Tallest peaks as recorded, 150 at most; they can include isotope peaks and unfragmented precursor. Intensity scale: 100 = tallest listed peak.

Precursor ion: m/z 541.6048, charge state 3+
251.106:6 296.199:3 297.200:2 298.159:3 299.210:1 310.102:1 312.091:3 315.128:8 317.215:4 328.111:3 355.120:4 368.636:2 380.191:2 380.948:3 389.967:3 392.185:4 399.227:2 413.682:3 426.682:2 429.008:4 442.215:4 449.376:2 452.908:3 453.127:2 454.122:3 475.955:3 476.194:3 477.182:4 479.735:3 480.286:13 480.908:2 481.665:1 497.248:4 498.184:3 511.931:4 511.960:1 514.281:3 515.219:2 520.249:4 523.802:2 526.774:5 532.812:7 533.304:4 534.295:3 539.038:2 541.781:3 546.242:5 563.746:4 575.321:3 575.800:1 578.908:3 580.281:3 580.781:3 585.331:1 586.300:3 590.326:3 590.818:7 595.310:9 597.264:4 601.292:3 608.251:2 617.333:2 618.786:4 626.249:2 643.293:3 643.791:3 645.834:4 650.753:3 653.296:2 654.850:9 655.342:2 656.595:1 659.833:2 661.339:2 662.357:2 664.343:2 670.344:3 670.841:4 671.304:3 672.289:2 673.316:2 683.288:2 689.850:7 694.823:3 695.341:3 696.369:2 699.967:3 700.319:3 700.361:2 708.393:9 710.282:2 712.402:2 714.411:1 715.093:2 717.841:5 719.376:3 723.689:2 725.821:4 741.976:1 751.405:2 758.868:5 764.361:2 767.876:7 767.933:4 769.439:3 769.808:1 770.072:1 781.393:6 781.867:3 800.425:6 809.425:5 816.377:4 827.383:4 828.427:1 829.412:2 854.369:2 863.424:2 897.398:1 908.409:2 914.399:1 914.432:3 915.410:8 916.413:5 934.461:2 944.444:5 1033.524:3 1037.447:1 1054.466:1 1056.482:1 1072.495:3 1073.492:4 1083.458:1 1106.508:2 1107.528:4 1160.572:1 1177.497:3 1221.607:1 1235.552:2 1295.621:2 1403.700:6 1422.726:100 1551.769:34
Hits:
1. AENEDRVTIDYLGK - 0.99
PTMs: none
Molecular formula: C69H111N19O26
Protein's organism: Brucella abortus
Neutral mass: 1621.793 Da
Order not shown by the fragments: R6-V7, L12-K14
Peak labels:
* 298.159 = y5++
* 299.210 = y3-H2O
* 315.128 = b3
* 317.215 = y3
* 392.185 = int IDY
* 480.286 = y4
* 515.219 = int NEDR
* 523.802 = y9-H2O++
* 532.812 = y9++
* 563.746 = b10-NH3++
* 590.326 = y10++
* 595.310 = y5
* 645.834 = y11-H2O++
* 654.850 = y11++
* 708.393 = y6
* 767.876 = y13-NH3++
* 809.425 = y7
* 897.398 = b8-H2O
* 915.410 = b8
* 916.413 = b8 M+1
* 1422.726 = y12
* 1551.769 = y13

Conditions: The sample material stems from Brucella abortus. Sample conditions: material: cell lysate; extract: Strep-tag affinity pull-down of MpcA (MagStrep XT beads). The proteins had been digested by trypsin. Acquisition instrument: timsTOF Pro.